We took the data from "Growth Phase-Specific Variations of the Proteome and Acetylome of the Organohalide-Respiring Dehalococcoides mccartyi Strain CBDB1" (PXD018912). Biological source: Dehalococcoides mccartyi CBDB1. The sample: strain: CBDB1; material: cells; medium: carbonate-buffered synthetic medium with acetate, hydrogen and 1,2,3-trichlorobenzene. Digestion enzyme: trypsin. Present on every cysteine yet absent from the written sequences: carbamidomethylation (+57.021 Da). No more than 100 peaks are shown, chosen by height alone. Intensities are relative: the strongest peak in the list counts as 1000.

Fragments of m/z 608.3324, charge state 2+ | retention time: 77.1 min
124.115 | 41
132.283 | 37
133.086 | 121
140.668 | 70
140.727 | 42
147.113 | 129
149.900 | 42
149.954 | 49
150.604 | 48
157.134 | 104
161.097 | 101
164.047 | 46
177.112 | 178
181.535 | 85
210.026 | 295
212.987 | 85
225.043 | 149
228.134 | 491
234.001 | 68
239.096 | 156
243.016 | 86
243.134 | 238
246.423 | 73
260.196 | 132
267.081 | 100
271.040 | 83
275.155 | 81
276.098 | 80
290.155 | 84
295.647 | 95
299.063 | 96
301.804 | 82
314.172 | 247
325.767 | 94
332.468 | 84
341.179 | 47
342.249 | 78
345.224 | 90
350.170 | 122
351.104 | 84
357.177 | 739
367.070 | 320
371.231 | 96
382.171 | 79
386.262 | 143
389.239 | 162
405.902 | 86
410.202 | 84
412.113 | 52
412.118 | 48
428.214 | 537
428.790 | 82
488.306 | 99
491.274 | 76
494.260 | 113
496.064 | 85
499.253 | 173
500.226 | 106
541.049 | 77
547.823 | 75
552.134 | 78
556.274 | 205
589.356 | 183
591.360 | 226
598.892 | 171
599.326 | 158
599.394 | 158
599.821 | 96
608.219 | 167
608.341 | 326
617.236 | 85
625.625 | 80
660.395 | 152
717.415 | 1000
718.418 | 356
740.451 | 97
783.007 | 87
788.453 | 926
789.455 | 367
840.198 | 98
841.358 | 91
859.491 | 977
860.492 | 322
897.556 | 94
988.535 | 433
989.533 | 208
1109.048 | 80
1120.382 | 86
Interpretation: [Carbamyl]-ALEAAGATVEIK, probable
Chemical formula: C52H90N14O19
Precursor error: -0.3 ppm
Matched intensity: 56%
Bonds covered: 10 of 11
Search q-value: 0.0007
Protein match: Large ribosomal subunit protein bL12 (rplL, Q3ZXY0)
Protein positions: 112-123
Protein's organism: Dehalococcoides mccartyi
Measured neutral mass: 1214.650 Da
Order not fixed by the main ion series: A1-L2
Labelled peaks: y1 = 147.113; y2 = 260.196; y3 = 389.239; y4 = 488.306; y5 = 589.356; y6 = 660.395; y7 = 717.415; y8 = 788.453; y9 = 859.491; y10 = 988.535; b2 = 228.134; b3 = 357.177; b4 = 428.214; b5 = 499.253; b6 = 556.274; y3-H2O = 371.231; b4-H2O = 410.202; parent-H2O++ = 599.326; internal-LE = 243.134; internal-LEA = 314.172; y7 isotope = 718.418; y8 isotope = 789.455; y9 isotope = 860.492; y10 isotope = 989.533